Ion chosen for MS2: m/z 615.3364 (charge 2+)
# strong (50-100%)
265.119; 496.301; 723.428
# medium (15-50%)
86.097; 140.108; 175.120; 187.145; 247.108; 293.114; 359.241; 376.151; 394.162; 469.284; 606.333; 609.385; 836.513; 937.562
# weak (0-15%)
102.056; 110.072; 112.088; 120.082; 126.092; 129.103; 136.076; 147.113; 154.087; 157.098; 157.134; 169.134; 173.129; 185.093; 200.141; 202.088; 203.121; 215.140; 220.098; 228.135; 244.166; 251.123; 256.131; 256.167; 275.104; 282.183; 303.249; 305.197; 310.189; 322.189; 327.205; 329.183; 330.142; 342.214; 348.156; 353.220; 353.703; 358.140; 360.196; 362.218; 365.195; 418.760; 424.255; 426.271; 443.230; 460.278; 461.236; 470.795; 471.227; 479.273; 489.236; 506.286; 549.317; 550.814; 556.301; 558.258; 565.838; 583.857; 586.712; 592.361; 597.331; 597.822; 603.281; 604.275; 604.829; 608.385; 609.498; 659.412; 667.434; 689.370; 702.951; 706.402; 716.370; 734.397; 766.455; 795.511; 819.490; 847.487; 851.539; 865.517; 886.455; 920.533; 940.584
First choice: EYTINIHK[Propionyl]R (confidence 0.90)
Mods: propionylation on K8; Mass error: +1.5 ppm; Explained intensity: 75%; From protein: Large ribosomal subunit protein eL31 (RPL31, P62899); Protein positions: 24-32; Observed mass: 1228.658 Da
What each peak is:
86.10	Imm-L/I
102.06	a1+
110.07	Imm-H
112.09	Imm-R-NH3
136.08	Imm-Y
175.12	y1+
187.15	internal TI-CO
200.14	internal IN-CO
215.14	internal TI
228.14	internal IN
265.12	a2+
275.10	b2-H2O+
293.11	b2+
305.20	y4++
322.19	internal HK[Propionyl]
329.18	internal TIN
342.21	y2-NH3+
353.70	y5-NH3++
359.24	y2+
362.22	y5++
365.20	internal NIH
376.15	b3-H2O+
394.16	b3+
418.76	y6++
460.28	y7-H2O++
469.28	y7++
479.27	y3-NH3+
489.24	b4-H2O+
496.30	y3+
549.32	internal NIHK[Propionyl]
550.81	y8++
592.36	y4-NH3+
603.28	b5-H2O+
606.33	parent-H2O++
609.39	y4+
706.40	y5-NH3+
716.37	b6-H2O+
723.43	y5+
819.49	y6-NH3+
836.51	y6+
920.53	y7-NH3+
937.56	y7+

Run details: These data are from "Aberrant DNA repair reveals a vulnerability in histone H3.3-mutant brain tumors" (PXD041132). The sample was taken from Homo sapiens. The proteins underwent trypsin digestion. Run on Q Exactive HF, fragmented with HCD.